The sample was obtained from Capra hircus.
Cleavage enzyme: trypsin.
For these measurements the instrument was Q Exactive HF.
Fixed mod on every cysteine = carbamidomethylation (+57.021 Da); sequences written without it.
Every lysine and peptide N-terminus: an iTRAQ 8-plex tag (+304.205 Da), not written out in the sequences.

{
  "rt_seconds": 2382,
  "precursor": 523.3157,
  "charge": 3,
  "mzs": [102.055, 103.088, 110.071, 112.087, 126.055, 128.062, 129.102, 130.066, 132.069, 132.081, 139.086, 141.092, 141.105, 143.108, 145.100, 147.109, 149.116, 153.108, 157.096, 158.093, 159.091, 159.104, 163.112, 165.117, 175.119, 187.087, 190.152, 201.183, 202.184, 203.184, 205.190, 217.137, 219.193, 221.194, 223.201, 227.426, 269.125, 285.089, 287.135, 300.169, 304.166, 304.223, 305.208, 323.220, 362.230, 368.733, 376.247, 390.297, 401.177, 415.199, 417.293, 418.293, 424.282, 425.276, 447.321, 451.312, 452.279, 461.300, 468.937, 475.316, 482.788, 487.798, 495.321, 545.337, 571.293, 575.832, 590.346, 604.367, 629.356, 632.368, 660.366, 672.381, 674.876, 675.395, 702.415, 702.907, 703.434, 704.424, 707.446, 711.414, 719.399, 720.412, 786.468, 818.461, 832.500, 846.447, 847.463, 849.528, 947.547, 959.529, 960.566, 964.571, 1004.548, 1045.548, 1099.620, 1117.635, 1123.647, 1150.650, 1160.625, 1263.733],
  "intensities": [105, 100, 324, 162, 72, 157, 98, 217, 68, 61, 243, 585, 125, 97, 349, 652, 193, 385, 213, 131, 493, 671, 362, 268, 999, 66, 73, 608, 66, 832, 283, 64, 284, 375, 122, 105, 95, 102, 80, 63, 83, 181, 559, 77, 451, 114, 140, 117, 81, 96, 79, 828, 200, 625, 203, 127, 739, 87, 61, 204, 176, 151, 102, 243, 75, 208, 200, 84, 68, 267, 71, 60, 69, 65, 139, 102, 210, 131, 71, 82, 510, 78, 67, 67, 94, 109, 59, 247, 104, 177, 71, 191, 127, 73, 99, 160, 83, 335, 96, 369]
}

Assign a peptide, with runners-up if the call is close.
1. IWDLKER, 99%

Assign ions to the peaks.
102.055 is imm E, 112.087 is imm R-17, 158.093 is y1-17, 159.091 is imm W, 175.119 is y1, 287.135 is y2-17, 304.166 is y2, 368.733 is y3(2+), 390.297 is a1, 415.199 is WDL internal, 418.293 is b1, 425.276 is y4(2+), 482.788 is y5(2+), 575.832 is y6(2+), 604.367 is b2, 719.399 is b3, 832.500 is b4, 947.547 is y5-17, 964.571 is y5, 1150.650 is y6

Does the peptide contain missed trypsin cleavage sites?
missed=1; after K5.

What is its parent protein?
Pre-mRNA-processing factor 19 (PRPF19, A0A8C2RNM1), residues 382 to 388.